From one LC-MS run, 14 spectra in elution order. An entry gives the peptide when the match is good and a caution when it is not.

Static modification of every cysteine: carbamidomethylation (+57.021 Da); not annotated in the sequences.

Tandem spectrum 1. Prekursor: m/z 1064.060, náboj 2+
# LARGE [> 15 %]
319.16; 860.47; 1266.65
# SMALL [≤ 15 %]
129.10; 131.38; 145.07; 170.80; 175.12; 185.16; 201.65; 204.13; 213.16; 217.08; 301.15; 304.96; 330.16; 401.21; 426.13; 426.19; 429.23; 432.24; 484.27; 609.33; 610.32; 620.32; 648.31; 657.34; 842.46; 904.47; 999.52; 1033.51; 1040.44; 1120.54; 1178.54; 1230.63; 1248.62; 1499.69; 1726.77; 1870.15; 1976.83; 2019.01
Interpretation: none found

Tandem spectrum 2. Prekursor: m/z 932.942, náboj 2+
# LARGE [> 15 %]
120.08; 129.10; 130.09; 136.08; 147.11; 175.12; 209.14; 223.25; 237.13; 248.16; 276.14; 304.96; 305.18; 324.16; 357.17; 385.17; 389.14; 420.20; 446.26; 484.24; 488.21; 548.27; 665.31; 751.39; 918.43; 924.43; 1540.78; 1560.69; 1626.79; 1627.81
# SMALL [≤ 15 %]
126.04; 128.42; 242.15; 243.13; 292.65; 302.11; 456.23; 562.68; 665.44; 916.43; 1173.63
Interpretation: QEREPVGTCFLQDGTK (strong, 90%)
Molecular formula: C78H125N23O28S | Theoretical neutral mass: 1863.8785 Da | Bonds covered: 5 of 15 | From protein: Integrin alpha-V (Itgav, P43406)
Fragment assignments: immonium F at 120.08; y1-H2O at 129.10; y1-NH3 at 130.09; y1 at 147.11; y2 at 248.16; y3 at 305.18; int LQD at 357.17; y4 at 420.20; y5 at 548.27; precursor-NH3++ at 924.43; b13 at 1560.69

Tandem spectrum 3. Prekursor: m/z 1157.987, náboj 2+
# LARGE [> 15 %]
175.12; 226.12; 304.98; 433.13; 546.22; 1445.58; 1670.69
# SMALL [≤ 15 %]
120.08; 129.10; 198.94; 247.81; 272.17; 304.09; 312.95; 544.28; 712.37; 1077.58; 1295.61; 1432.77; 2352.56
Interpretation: DGMELVPQPDDGTSICQCHR (strong, 90%)
Molecular formula: C92H147N29O35S3 | Theoretical neutral mass: 2313.9777 Da | Bonds covered: 6 of 19 | From protein: Protein O-glucosyltransferase 3 (Poglut3, G5E897)
Fragment assignments: y1 at 175.12; int PQ at 226.12; b3 at 304.09; b4 at 433.13; b5 at 546.22; y12 at 1445.58; y14 at 1670.69

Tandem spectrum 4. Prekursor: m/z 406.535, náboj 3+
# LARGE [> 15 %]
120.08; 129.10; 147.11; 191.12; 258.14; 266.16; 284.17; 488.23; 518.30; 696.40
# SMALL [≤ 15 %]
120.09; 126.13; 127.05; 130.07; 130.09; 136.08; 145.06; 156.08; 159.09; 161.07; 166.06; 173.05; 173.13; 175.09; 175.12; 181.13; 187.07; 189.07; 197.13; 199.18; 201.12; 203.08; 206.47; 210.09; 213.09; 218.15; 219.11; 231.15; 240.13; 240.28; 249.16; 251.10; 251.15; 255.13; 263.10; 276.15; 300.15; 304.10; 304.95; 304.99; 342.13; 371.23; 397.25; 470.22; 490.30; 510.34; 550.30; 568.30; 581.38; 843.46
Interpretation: no reliable match

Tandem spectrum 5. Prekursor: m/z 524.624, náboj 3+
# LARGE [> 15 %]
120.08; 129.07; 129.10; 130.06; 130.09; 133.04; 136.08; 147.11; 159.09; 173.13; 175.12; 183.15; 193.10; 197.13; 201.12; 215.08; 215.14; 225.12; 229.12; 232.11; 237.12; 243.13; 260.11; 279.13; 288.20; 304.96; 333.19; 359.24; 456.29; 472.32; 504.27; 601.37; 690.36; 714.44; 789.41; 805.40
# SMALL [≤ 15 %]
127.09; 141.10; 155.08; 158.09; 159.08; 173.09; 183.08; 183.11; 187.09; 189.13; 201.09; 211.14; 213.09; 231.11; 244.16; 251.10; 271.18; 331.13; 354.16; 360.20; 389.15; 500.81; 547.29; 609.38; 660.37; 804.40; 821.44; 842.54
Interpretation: ELEAEGTKLELALR (very strong, 99%)
Molecular formula: C68H118N18O24 | Theoretical neutral mass: 1570.8566 Da | Bonds covered: 9 of 13 | From protein: [F-actin]-monooxygenase MICAL1 (Mical1, Q8VDP3)
Fragment assignments: y1-NH3 at 158.09; y1 at 175.12; a2 at 215.14; b2-H2O at 225.12; b2 at 243.13; y2-NH3 at 271.18; y2 at 288.20; b3-H2O at 354.16; y3 at 359.24; y4 at 472.32; y9++ at 500.81; y5 at 601.37; y6 at 714.44; y7 at 842.54

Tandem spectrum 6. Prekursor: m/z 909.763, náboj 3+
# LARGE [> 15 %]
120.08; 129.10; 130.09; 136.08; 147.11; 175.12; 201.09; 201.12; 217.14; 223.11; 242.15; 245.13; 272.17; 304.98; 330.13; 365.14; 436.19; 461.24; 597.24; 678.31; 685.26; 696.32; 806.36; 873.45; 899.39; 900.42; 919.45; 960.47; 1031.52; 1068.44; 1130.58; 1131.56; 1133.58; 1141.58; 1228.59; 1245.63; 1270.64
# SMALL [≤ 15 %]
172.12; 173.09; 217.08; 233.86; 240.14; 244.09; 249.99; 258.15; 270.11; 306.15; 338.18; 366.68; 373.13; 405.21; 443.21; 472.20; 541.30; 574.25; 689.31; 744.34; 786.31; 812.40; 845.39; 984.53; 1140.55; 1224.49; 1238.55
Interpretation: unknown

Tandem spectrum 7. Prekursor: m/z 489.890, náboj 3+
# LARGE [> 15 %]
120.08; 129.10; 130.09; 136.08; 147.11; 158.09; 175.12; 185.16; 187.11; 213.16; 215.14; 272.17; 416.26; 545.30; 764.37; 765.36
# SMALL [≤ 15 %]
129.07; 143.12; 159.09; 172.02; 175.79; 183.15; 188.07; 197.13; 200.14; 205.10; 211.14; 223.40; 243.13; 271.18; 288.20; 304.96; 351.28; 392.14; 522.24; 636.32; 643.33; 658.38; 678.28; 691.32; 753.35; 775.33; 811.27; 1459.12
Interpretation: unknown

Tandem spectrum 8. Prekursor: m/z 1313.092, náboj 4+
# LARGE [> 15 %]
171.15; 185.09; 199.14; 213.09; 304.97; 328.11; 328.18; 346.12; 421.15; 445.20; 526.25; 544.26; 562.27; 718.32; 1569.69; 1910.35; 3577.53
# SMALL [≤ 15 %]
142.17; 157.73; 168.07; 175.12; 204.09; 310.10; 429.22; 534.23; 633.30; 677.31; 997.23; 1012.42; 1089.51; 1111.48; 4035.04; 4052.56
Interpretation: unknown

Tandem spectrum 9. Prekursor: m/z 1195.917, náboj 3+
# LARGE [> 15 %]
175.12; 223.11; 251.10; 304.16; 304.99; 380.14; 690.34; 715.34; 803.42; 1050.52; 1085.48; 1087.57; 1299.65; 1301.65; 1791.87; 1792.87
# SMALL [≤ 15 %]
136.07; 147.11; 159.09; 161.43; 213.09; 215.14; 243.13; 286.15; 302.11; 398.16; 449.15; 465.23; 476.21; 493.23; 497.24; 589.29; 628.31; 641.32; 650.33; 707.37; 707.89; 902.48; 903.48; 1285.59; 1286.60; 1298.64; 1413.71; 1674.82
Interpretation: none found

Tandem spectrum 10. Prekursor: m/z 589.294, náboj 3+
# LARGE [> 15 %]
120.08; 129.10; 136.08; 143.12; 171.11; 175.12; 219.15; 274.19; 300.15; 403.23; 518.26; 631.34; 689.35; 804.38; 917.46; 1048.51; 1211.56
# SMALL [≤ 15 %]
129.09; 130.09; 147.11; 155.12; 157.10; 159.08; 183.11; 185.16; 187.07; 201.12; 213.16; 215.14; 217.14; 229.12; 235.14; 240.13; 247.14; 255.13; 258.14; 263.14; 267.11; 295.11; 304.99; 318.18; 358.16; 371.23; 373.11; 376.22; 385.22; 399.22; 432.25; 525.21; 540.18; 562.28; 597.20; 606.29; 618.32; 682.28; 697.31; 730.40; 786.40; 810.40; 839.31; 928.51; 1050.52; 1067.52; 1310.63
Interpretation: not identified

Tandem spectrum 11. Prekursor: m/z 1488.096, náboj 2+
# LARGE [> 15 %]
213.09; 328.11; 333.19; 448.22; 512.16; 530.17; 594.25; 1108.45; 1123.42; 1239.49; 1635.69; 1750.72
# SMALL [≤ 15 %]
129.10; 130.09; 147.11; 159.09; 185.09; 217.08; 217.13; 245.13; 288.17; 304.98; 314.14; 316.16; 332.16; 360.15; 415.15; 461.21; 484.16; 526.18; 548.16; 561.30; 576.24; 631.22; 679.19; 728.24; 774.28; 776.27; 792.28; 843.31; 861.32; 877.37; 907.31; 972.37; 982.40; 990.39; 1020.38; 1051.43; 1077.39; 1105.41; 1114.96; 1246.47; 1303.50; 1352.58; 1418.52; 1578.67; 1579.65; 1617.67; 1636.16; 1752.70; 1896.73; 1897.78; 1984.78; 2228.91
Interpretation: unknown

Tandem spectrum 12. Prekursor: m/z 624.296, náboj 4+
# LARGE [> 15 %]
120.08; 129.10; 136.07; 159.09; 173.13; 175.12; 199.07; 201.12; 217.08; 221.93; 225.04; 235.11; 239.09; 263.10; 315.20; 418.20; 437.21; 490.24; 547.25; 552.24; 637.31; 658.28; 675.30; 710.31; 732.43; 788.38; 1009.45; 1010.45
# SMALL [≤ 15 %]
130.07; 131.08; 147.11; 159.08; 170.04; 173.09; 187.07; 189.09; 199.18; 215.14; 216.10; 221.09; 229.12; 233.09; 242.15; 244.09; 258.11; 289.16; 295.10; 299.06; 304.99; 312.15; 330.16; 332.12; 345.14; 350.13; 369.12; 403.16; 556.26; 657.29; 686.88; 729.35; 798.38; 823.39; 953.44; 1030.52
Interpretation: no reliable match

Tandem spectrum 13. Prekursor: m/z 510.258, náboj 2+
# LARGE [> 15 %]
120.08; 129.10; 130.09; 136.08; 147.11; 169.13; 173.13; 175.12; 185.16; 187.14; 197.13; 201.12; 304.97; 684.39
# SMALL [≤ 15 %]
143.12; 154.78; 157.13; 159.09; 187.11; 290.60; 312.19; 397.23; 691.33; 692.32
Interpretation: not identified

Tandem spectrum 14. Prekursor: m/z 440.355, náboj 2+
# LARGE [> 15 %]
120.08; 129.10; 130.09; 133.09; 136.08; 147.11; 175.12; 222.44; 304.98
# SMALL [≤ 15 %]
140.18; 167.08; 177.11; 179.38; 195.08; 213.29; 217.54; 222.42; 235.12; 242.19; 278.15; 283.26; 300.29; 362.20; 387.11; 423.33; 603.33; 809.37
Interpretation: not identified

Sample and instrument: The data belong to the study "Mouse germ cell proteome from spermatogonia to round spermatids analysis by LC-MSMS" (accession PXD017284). The analysed material came from Mus musculus. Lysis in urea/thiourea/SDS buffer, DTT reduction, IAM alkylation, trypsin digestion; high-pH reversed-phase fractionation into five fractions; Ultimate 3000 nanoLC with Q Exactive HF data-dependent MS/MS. The sample: material: male germ cells; fraction: fraction 1. Peptides were produced with trypsin as the protease. Data were collected with HCD fragmentation on Q Exactive HF.